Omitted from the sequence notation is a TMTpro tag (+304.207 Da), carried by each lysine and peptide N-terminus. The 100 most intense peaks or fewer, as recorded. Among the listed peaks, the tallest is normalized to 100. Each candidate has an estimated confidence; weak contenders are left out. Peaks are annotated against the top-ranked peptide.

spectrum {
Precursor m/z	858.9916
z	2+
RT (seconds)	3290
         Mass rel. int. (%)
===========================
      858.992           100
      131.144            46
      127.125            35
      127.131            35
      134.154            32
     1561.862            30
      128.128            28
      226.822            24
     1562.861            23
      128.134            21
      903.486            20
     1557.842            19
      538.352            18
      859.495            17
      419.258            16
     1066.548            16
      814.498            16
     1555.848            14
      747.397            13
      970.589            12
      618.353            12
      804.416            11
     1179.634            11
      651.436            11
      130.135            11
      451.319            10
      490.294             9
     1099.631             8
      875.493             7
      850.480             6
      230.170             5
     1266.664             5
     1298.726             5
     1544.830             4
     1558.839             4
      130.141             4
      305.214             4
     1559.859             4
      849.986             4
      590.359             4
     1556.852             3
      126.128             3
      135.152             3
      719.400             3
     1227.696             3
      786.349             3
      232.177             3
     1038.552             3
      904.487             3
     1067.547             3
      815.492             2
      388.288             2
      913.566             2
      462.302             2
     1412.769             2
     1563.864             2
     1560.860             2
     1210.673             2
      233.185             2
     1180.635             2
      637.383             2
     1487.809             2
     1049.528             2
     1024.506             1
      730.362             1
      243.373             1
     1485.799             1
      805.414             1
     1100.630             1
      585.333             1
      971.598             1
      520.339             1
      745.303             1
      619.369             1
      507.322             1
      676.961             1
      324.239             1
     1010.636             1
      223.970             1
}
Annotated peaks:
* 451.319 = y1
* 538.352 = y2
* 651.436 = y3
* 814.498 = y4
* 913.566 = y5
* 970.589 = y6
* 1099.631 = y7
* 1227.696 = y8
* 1298.726 = y9
* 419.258 = b1
* 490.294 = b2
* 618.353 = b3
* 747.397 = b4
* 804.416 = b5
* 903.486 = b6
* 1066.548 = b7
* 1179.634 = b8
* 1266.664 = b9
* 520.339 = y2-H2O
* 1210.673 = y8-NH3
* 730.362 = b4-NH3
* 1049.528 = b7-NH3
* 462.302 = a2
* 590.359 = a3
* 719.400 = a4
* 875.493 = a6
* 1038.552 = a7
* 849.986 = precursor-H2O^2
* 850.480 = precursor-NH3^2
* 858.992 = precursor^2
* 305.214 = whole tag
* 126.128 = reporter ion
* 127.125 = reporter ion
* 127.131 = reporter ion
* 128.128 = reporter ion
* 128.134 = reporter ion
* 130.135 = reporter ion
* 130.141 = reporter ion
* 131.144 = reporter ion
* 134.154 = reporter ion
* 135.152 = reporter ion
* 805.414 = b5+i
* 859.495 = precursor^2+i
* 904.487 = b6+i
* 971.598 = y6+i
* 1067.547 = b7+i
* 1100.630 = y7+i
* 1180.635 = b8+i
Peptide: NAQEGVYLSK (high)
Modified residues: only the fixed ones
Precursor mass error: -1.0 ppm
Backbone bonds with an ion: 9 of 9
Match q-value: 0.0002
Neutral mass: 1715.969 Da

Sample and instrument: Digestion protease: trypsin. Which instrument? Orbitrap Fusion Lumos.